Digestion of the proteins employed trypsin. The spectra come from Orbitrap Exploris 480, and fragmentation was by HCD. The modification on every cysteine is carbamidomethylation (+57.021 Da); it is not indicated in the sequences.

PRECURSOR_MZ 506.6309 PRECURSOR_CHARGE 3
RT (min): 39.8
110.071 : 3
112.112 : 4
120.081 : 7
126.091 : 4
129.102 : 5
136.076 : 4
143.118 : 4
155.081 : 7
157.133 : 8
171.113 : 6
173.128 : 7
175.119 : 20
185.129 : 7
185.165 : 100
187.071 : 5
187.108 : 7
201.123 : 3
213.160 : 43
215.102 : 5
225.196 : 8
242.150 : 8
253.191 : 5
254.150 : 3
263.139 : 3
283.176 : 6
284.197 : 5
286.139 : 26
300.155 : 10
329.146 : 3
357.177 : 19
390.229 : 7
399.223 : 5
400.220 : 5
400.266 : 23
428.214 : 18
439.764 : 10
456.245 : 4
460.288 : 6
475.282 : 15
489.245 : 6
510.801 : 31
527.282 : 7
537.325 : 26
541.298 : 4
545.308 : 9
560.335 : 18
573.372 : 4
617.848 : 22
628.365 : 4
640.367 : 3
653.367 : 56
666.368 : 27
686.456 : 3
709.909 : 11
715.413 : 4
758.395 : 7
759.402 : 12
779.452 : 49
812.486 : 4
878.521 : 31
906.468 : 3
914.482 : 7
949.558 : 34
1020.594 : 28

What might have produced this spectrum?
#1 VLADVAAVLEHPKR [secure, 99%]

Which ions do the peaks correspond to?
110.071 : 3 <imm H>
112.112 : 4 <?>
120.081 : 7 <?>
126.091 : 4 <?>
129.102 : 5 <?>
136.076 : 4 <?>
143.118 : 4 <VA-CO internal>
155.081 : 7 <?>
157.133 : 8 <LA-CO internal>
171.113 : 6 <VA internal>
173.128 : 7 <?>
175.119 : 20 <y1>
185.129 : 7 <LA internal>
185.165 : 100 <a2>
187.071 : 5 <AD internal>
187.108 : 7 <DV-CO internal>
201.123 : 3 <?>
213.160 : 43 <b2>
215.102 : 5 <DV internal>
225.196 : 8 <?>
242.150 : 8 <VAA internal>
253.191 : 5 <?>
254.150 : 3 <?>
263.139 : 3 <?>
283.176 : 6 <?>
284.197 : 5 <b3>
286.139 : 26 <ADV internal>
300.155 : 10 <LAD internal>
329.146 : 3 <?>
357.177 : 19 <ADVA internal>
390.229 : 7 <y6++>
399.223 : 5 <b4>
400.220 : 5 <?>
400.266 : 23 <y3>
428.214 : 18 <?>
439.764 : 10 <y7++>
456.245 : 4 <?>
460.288 : 6 <?>
475.282 : 15 <y8++>
489.245 : 6 <?>
510.801 : 31 <y9++>
527.282 : 7 <?>
537.325 : 26 <y4>
541.298 : 4 <?>
545.308 : 9 <?>
560.335 : 18 <y10++>
573.372 : 4 <?>
617.848 : 22 <y11++>
628.365 : 4 <?>
640.367 : 3 <b7>
653.367 : 56 <y12++>
666.368 : 27 <y5>
686.456 : 3 <?>
709.909 : 11 <y13++>
715.413 : 4 <?>
758.395 : 7 <?>
759.402 : 12 <?>
779.452 : 49 <y6>
812.486 : 4 <?>
878.521 : 31 <y7>
906.468 : 3 <?>
914.482 : 7 <?>
949.558 : 34 <y8>
1020.594 : 28 <y9>

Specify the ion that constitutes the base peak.
The peak at m/z 185.165 is the ion a2, which here means the first 2 residues (VL), charge 1+, minus CO.

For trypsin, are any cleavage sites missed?
1, namely after K13.

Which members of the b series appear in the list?
b2, b3, b4 and b7.

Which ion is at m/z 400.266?
m/z 400.266 corresponds to y3, i.e. the last 3 residues (PKR), charge 1+.